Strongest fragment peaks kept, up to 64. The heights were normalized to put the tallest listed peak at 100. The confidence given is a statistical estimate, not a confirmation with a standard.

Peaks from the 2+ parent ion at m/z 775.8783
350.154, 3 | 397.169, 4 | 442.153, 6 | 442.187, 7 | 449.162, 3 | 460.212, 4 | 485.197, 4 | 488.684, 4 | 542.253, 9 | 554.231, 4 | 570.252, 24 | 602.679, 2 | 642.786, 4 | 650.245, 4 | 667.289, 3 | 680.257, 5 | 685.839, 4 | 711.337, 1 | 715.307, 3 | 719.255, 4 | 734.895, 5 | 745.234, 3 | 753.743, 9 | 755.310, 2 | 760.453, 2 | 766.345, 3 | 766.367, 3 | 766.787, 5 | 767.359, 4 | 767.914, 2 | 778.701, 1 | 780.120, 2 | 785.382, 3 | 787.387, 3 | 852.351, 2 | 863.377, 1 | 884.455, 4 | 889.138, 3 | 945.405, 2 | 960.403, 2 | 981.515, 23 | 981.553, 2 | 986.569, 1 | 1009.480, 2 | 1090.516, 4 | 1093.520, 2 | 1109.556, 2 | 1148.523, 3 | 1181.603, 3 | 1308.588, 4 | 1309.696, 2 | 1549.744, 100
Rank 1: (cam)-SPEAQPVGQGGNQPK
Posterior probability: 0.40
Observed mass: 1549.742 Da
Assigned peaks: b5 at 570.25, y10 at 981.52, a5 at 542.25, b4 at 442.19, p-NH3 2+ at 767.36, y9 at 884.46, b6 at 667.29, y8 at 785.38, b7 at 766.37, y11 at 1109.56, y7-NH3 at 711.34

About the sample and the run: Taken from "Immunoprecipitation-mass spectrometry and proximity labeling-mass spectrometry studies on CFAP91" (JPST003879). Sample species: Mus musculus. The study asks which proteins interact with or lie close to the radial spoke 3 protein CFAP91 in mouse testis and sperm. Testis lysates from wild-type mice and from Cfap91 knockout mice rescued with a CFAP91-BioID2-3xFLAG transgene were immunoprecipitated with anti-FLAG. Sperm from the same genotypes were biotin-labelled and streptavidin pull-downs were analysed by LC-MS/MS. Sample conditions: method: nanoLC-MS/MS, timsTOF Pro. Protein digestion was performed with trypsin.